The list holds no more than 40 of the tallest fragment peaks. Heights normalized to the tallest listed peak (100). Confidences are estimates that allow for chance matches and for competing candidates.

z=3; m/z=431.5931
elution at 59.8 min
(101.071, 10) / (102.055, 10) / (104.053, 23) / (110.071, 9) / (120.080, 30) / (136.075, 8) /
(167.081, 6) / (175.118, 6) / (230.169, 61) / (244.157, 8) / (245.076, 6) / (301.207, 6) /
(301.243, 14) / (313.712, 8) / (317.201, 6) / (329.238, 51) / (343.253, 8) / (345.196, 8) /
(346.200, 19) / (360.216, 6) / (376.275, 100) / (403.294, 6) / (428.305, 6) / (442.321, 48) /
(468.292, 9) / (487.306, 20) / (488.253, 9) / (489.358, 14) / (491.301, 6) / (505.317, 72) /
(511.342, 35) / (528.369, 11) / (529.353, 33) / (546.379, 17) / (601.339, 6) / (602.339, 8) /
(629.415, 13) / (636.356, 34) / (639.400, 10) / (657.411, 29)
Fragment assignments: {"376.275": "y1 +K(tmt)", "505.317": "y2 +E", "636.356": "y3 +M", "329.238": "b1 +(tmt)-V", "442.321": "b2 +L", "529.353": "b3 +S", "657.411": "b4 +Q", "487.306": "y2-H2O", "244.157": "y2-H2O²⁺", "511.342": "b3-H2O", "639.400": "b4-H2O", "301.243": "a1", "629.415": "a4", "101.071": "immonium Q", "102.055": "immonium E", "104.053": "immonium M", "230.169": "cleaved tag"}
Possible identities:
- (tmt)-VLSQMEK(tmt) [0.98]
Mods: a TMT 6/10/11-plex tag on the N-terminus and a TMT 6/10/11-plex tag on K7 | Calculated mass: 1291.7576 Da | Mass error: -0.1 ppm | Intensity explained: 72% | Cleavages seen: 6 of 6 | Protein: Aspartate aminotransferase (GOT1, A0ABI7YEG4) | Location: 284-290 | Measured neutral mass: 1291.757 Da

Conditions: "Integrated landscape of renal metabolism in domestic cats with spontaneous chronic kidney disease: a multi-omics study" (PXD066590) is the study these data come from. Origin (species): Felis catus. Recorded for this sample: material: kidney cortex. Protein digestion was performed with trypsin. Spectra from Orbitrap Fusion Lumos.